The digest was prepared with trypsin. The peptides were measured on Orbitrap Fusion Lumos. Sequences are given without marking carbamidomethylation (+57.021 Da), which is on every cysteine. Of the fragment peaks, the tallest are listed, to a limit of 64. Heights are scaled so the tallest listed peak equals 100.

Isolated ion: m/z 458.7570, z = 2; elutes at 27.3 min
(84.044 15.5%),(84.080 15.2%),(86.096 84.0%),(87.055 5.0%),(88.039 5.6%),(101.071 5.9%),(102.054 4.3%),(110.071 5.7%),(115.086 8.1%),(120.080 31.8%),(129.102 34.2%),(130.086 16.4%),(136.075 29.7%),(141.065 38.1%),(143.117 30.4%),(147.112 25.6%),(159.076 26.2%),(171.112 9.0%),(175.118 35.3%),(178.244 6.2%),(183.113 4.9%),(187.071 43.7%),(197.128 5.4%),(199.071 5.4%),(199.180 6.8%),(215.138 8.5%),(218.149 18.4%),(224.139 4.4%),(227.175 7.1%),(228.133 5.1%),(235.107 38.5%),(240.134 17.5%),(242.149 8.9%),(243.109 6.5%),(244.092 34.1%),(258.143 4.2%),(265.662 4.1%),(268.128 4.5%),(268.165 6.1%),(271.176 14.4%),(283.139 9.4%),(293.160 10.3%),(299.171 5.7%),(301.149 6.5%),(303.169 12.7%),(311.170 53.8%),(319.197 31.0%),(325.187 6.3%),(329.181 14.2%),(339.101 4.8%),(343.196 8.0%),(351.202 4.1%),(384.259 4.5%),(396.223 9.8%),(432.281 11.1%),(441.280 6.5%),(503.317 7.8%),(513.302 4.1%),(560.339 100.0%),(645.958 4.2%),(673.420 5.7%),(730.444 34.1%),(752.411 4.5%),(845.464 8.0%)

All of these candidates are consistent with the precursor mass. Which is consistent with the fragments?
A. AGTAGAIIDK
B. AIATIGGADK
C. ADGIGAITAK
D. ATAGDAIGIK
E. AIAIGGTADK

C, that is, ADGIGAITAK. Matched b and y ions stand at 3 for A, 2 for B, 11 for C, 3 for D and 2 for E.

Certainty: 0.99
Peak labels: {"560.339": "y6", "86.096": "imm. L/I", "187.071": "b2", "129.102": "y1-18", "730.444": "y8", "244.092": "b3", "319.197": "y3", "143.117": "int GI-28", "159.076": "a2", "147.112": "y1", "218.149": "y2", "130.086": "y1-17", "84.080": "imm. K-17", "432.281": "y4", "171.112": "int GI", "242.149": "int IGA", "215.138": "int IT", "343.196": "int GAIT", "845.464": "y9", "503.317": "y5", "299.171": "int GIGA", "673.420": "y7", "88.039": "imm. D", "197.128": "int IT-18", "228.133": "int GIG"}